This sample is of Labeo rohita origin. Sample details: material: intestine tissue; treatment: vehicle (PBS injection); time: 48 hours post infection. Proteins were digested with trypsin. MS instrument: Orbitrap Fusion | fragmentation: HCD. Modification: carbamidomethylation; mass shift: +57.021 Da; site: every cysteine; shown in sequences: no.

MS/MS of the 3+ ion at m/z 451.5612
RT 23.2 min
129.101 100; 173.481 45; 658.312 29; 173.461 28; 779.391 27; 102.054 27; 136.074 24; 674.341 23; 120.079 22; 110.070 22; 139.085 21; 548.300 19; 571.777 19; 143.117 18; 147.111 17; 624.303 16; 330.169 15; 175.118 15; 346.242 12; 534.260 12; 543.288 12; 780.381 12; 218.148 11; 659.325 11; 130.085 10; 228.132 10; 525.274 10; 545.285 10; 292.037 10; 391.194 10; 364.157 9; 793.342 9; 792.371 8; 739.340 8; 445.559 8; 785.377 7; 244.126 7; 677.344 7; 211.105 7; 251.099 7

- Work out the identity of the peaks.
  147.111  y1
218.148  y2
346.242  y3
548.300  y5
677.344  y6
792.371  y7
534.260  y9++
129.101  y1-H2O
130.085  y1-NH3
659.325  y6-H2O
330.169  y6-H2O++
543.288  b5-H2O
658.312  b6-H2O
102.054  a1
445.559  p-H2O+++
391.194  int. KFD
120.079  immonium F

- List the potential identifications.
  EGVKFDESDKAK
Estimated confidence: 99%

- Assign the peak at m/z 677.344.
  Identity of m/z 677.344: y6 - the last 6 residues (ESDKAK), charge 1+.

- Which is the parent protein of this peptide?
  Endoplasmin (H4Q32_021802, A0ABQ8MSC1), residues 595 to 606; number of other genes with the same peptide: 1.

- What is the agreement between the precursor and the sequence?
  Theoretical m/z 451.5613; mass error -0.1 ppm.